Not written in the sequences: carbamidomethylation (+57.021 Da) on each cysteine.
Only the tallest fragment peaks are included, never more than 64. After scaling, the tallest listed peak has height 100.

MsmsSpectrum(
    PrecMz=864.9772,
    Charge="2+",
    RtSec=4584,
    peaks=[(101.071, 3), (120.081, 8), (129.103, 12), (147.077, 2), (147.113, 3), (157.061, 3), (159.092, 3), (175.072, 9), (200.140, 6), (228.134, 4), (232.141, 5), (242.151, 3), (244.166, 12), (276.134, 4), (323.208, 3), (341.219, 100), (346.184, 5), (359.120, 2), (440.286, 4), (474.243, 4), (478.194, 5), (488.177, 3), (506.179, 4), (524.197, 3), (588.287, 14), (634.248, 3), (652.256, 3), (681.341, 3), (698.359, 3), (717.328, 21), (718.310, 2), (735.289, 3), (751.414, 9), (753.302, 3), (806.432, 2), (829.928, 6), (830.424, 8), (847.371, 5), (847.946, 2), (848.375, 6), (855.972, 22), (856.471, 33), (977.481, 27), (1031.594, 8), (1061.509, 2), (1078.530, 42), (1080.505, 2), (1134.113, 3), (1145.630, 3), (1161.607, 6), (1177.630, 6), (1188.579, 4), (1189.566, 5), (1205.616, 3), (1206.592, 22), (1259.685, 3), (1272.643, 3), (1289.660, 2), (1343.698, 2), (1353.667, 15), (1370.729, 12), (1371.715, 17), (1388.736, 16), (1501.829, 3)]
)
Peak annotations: y1 +K at 147.11; y2 +P at 244.17; y3 +P at 341.22; y4 +V at 440.29; y9 at 1031.59; y10 +N at 1145.63; y11 +N at 1259.69; y13 +KN at 1501.83; y13++ at 751.41; b2 +QV at 228.13; b6 at 698.36; b11 at 1289.66; b12 +V at 1388.74; y1-H2O at 129.10; y3-H2O at 323.21; b11-NH3 at 1272.64; b12-H2O at 1370.73; b12-NH3 at 1371.72; a1 at 101.07; a2 at 200.14; precursor-H2O++ at 855.97; precursor-NH3++ at 856.47; imm. F at 120.08
Suggested sequence: QVKNNNPFSFLVPPK
ID confidence: high
Theoretical neutral mass: 1727.9359 Da
Error: +2.3 ppm
Bonds covered: 8 of 14
Neutral mass: 1727.940 Da
Residues whose order the peaks leave open: Q1-V2, K3-N4, P7-L11

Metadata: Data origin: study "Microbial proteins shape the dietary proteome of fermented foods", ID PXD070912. Recorded for this sample: material: tempeh; extract: SDS lysate, S-Trap tryptic peptides. Proteins were subjected to digestion with trypsin. Instrument: Orbitrap Exploris 480, HCD.